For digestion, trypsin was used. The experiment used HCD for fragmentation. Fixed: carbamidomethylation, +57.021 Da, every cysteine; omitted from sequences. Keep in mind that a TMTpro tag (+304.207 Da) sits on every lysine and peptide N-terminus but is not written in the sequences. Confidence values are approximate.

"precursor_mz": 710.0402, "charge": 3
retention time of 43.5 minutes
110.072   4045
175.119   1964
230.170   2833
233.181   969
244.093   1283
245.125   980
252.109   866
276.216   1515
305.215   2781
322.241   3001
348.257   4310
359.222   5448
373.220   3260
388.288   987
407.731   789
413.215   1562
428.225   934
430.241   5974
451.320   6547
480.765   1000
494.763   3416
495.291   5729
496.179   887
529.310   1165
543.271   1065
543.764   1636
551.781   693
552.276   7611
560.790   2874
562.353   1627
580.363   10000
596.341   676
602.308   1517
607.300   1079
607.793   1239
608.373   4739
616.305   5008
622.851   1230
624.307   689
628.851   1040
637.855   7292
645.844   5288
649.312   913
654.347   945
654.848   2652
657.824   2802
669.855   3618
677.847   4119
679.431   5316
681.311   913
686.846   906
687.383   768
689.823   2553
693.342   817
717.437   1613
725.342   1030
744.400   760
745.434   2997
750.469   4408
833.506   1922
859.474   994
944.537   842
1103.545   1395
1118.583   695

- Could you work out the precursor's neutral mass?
  2127.099 Da, from (m/z − 1.00728) × 3.

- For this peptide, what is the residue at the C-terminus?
  It is lysine (K).

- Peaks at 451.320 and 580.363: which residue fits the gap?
  The spacing comes out at 129.043. That corresponds to glutamate (E), residue mass 129.043.

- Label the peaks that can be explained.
  110.07 imm. H, 244.09 internal NE, 252.11 internal HN, 305.22 intact tag, 373.22 b3 2+, 430.24 b4 2+, 451.32 y1, 494.76 b5 2+, 495.29 b1, 496.18 internal HNED, 543.27 b6-H2O 2+, 543.76 b6-NH3 2+, 552.28 b6 2+, 562.35 y2-H2O, 580.36 y2, 607.30 b7-H2O 2+, 607.79 b7-NH3 2+, 608.37 b2, 616.31 b7 2+, 679.43 y3, 681.31 b8-NH3 2+, 689.82 b8 2+, 717.44 a3, 725.34 b9 2+, 745.43 b3, 750.47 y4, 833.51 y5-CH4SO, 859.47 b4, 1103.55 b6

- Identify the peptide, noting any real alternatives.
  W[+3.9949]LHNEDQM[+15.9949]AVEK
ID confidence: 0.90

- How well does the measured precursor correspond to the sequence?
  From the calculated m/z, 710.0378, an error of +3.4 ppm follows.